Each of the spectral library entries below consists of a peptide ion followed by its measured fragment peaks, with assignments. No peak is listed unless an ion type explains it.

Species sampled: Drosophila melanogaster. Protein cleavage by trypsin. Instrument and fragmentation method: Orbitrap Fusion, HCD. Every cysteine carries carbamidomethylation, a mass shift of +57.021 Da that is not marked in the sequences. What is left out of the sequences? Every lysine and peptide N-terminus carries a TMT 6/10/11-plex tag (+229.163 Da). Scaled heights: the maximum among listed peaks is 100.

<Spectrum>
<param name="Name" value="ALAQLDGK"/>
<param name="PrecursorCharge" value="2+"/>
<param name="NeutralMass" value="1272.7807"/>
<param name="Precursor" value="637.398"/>
<mass>230.170 273.212 301.207 376.276 386.296 414.291 433.297 457.334 485.328 548.324 585.392 613.387 628.885 661.408 726.468 789.466 841.498 860.503 898.515 973.585</mass>
<int>100 27 59 19 17 50 77 7 34 21 9 38 14 21 9 14 28 22 5 15</int>
<assignment>"whole tag" "a_1" "b_1" "y_1" "a_2" "b_2" "y_2" "a_3" "b_3" "y_3" "a_4" "b_4" "prec-NH3 2+" "y_4" "b_5" "y_5" "b_6" "y_6" "b_7" "y_7"</assignment>
</Spectrum>
How sure: near certain

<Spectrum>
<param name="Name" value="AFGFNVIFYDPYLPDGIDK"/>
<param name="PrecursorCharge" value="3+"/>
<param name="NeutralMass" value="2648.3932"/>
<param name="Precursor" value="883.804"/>
<mass>120.081 136.076 185.092 213.087 230.170 233.128 233.164 261.123 261.159 270.108 273.211 279.097 283.143 301.207 311.138 374.207 376.150 376.275 383.191 420.281 426.165 437.247 448.275 466.207 491.302 493.788 498.219 505.297 539.248 604.386 624.371 652.365 661.408 738.412 758.423 759.411 766.408 776.435 837.484 855.477 865.476 873.487 961.535 978.560 986.571 1097.632 1098.639 1108.599 1125.628 1149.636 1246.688 1260.696 1261.693 1288.688 1289.695 1386.685 1403.717</mass>
<int>54 38 8 14 30 46 6 35 4 12 4 3 8 9 3 6 11 46 3 2 10 9 6 1 33 4 4 16 2 5 7 22 44 9 1 2 100 19 19 5 87 95 2 37 6 3 3 1 14 2 9 1 2 2 3 1 17</int>
<assignment>"Imm-F" "Imm-Y" "int(DP-CO)" "int(DP)" "whole tag" "int(PY-CO)" "int(IF-CO)" "int(PY)" "int(IF)" "int(PDG)" "a_1" "int(YD)" "int(FY-CO)" "b_1" "int(FY)" "int(PYL)" "int(YDP)" "y_1" "int(LPDG)" "a_2" "int(FYD)" "y_6 2+" "b_2" "int(FGFN)" "y_2" "y_7 2+" "int(PDGID)" "b_3" "int(IFYD)" "y_3" "a_4" "b_4" "y_4" "a_5" "y_5-H2O" "y_5-NH3" "b_5" "y_5" "a_6" "y_6-H2O" "b_6" "y_6" "b_7-NH3" "b_7" "y_7" "a_8" "a_8 isotope" "b_8-NH3" "b_8" "y_8" "y_9" "a_9" "a_9 isotope" "b_9" "b_9 isotope" "b_10-NH3" "b_10"</assignment>
</Spectrum>
How sure: near certain

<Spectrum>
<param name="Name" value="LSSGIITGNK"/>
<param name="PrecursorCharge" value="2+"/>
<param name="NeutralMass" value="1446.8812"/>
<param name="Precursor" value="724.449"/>
<mass>230.170 315.259 343.255 376.275 430.286 473.292 517.318 547.341 574.340 648.386 659.428 687.422 715.444 761.471 800.510 931.576 1001.589 1072.627</mass>
<int>100 12 13 21 8 6 10 10 13 13 13 15 9 10 11 6 7 6</int>
<assignment>"whole tag" "a_1" "b_1" "y_1" "b_2" "y_2-NH3" "b_3" "y_3" "b_4" "y_4" "a_5" "b_5" "prec-H2O 2+" "y_5" "b_6" "y_7" "y_8-NH3" "b_9"</assignment>
</Spectrum>
How sure: near certain

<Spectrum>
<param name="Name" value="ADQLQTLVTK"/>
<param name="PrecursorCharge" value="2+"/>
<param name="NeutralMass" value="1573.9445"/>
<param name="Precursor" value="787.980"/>
<mass>212.103 230.113 230.170 242.149 244.092 273.212 301.206 325.187 343.197 376.275 416.234 471.255 477.323 516.298 544.292 576.391 629.381 657.376 689.475 757.440 772.512 778.975 779.466 785.434 790.523 858.487 868.472 869.462 886.482 900.573 901.554 918.581 971.572 981.555 999.566 1031.664 1070.637 1081.609 1098.634 1141.715 1142.696 1159.724 1181.672 1199.688 1274.750</mass>
<int>2 3 100 3 6 14 21 4 5 48 100 2 57 17 63 39 20 43 28 13 2 12 16 51 36 8 16 2 48 4 10 31 11 15 40 14 4 3 38 2 8 20 3 10 10</int>
<assignment>"int(QT-H2O)" "int(QT)" "whole tag" "int(QL)" "int(DQ)" "a_1" "b_1" "int(LQT-H2O)" "int(LQT)" "y_1" "b_2" "int(QLQT)" "y_2" "a_3" "b_3" "y_3" "a_4" "b_4" "y_4" "a_5" "y_5-H2O" "prec-H2O 2+" "prec-NH3 2+" "b_5" "y_5" "a_6" "b_6-H2O" "b_6-NH3" "b_6" "y_6-H2O" "y_6-NH3" "y_6" "a_7" "b_7-H2O" "b_7" "y_7" "a_8" "b_8-NH3" "b_8" "y_8-H2O" "y_8-NH3" "y_8" "b_9-H2O" "b_9" "y_9"</assignment>
</Spectrum>
How sure: near certain